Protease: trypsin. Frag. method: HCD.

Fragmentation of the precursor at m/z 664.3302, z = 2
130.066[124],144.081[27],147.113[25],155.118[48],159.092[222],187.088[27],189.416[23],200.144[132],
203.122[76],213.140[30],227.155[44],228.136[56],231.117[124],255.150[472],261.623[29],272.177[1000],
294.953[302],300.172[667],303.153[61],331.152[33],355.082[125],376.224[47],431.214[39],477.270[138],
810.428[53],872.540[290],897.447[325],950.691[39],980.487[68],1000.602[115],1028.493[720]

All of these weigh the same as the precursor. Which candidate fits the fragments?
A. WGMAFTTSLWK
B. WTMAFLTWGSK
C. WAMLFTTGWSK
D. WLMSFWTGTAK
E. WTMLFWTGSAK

Best fit: D
How many b and y ions does each candidate match? 1 for A, 1 for B, 1 for C, 8 for D and 1 for E.

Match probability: 0.99
Ion assignments: 147.113 y1+ | 159.092 imm W | 272.177 a2+ | 300.172 b2+ | 376.224 y4+ | 431.214 b3+ | 477.270 y5+ | 810.428 y7+ | 897.447 y8+ | 1028.493 y9+